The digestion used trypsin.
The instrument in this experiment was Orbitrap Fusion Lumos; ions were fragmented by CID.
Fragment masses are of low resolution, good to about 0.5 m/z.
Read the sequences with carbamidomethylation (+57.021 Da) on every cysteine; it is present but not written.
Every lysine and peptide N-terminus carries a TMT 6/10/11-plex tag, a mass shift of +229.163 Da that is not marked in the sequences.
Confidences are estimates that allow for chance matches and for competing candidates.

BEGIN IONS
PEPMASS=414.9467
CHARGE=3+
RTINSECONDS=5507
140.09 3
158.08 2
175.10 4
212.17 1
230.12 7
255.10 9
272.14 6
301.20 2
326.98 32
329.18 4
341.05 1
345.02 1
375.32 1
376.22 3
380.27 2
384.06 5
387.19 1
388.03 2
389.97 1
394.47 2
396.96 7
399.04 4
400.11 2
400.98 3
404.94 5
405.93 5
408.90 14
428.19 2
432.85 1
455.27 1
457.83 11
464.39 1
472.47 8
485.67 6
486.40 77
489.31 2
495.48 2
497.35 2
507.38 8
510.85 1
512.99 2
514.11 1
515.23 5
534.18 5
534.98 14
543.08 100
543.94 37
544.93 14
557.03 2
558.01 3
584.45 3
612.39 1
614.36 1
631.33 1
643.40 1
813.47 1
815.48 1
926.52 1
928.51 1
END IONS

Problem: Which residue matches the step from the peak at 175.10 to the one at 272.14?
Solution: The interval measures 97.04 and matches proline (P), residue mass 97.05.

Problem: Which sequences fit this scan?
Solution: VVSVKPR
How sure: 0.99

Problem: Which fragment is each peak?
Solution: 486.40 b5^2+ | 534.98 b6^2+ | 457.83 y6^2+ | 255.10 y2-NH3 | 272.14 y2 | 515.23 b3 | 329.18 b1 | 175.10 y1 | 301.20 a1 | 428.19 b2